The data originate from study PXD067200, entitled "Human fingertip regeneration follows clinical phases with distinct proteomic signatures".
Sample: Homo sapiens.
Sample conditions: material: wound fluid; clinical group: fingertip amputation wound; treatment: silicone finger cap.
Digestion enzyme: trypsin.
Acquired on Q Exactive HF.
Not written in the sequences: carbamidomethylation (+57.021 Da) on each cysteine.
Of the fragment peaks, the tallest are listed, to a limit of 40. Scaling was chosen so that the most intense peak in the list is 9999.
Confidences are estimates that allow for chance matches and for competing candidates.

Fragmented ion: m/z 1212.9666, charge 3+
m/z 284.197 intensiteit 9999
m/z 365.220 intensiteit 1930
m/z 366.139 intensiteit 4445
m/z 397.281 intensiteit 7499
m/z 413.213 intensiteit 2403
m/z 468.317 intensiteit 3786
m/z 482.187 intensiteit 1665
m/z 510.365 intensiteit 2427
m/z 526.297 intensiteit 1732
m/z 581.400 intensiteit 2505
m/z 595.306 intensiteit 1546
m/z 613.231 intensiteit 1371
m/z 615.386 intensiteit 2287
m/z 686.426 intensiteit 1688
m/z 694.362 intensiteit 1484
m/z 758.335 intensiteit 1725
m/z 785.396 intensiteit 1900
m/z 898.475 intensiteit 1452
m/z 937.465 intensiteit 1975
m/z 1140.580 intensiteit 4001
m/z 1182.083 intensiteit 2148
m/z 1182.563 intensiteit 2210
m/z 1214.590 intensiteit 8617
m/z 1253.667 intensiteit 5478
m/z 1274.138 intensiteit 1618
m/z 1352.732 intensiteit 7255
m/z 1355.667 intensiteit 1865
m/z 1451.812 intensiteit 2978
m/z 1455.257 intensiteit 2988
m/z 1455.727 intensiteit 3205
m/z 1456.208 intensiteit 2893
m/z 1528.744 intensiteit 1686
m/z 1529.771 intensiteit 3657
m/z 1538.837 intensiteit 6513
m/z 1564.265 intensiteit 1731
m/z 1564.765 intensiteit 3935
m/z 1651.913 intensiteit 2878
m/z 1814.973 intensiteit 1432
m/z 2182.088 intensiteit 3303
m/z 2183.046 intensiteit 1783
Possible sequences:
1. ALVLIAFAQYLQQCPFEDH[Oxidation]VKLVNEVTEFAK - 25%
2. ALVLIAFAQYLQQCP[Oxidation]FEDHVKLVNEVTEFAK - 10%
3. something unlisted - 65%
Precursor neutral mass: 3635.878 Da
Peak annotations, assuming the first: b3 = 284.20; b4 = 397.28; y26 2+ isotope = 1564.77; b6 = 581.40; b5 = 510.37; y8 = 937.47; y3 = 365.22; y22 2+ = 1355.67; y26 2+ = 1564.27; y25 2+ = 1528.74; y21 2+ = 1274.14; y5 = 595.31